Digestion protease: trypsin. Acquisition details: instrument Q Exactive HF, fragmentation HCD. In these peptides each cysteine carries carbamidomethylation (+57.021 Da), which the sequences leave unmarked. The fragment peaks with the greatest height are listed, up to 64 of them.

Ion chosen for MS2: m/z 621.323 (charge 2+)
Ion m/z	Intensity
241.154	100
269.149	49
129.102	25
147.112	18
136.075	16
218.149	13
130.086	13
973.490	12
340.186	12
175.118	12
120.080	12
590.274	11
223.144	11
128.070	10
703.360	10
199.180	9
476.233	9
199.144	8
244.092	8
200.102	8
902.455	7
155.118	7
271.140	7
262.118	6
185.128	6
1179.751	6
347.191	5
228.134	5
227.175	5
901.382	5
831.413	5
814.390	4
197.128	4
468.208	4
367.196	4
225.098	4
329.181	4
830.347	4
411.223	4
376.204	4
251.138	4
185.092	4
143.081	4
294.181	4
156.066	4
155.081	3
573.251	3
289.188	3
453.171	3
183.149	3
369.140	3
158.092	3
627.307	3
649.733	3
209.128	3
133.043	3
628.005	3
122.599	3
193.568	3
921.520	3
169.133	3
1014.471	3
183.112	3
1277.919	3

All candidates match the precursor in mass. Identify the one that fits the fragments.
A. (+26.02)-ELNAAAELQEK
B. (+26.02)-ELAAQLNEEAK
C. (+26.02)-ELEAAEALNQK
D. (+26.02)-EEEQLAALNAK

(+26.02)-ELAAQLNEEAK, labeled B. For the b and y ions, the match counts are 4 for A, 13 for B, 4 for C and 4 for D.

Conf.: 90%
What each peak is: 128.070: a_1, 129.102: y_1-H2O, 130.086: y_1-NH3, 143.081: internal AA, 147.112: y_1, 156.066: b_1, 185.128: internal LA, 200.102: internal AQ, 218.149: y_2, 228.134: internal LN, 241.154: a_2, 244.092: internal NE, 251.138: b_2-H2O, 269.149: b_2, 271.140: internal AAQ, 329.181: y_3-H2O, 340.186: b_3, 347.191: y_3, 411.223: b_4, 476.233: y_4, 573.251: y_5-NH3, 590.274: y_5, 703.360: y_6, 814.390: y_7-NH3, 831.413: y_7, 902.455: y_8, 973.490: y_9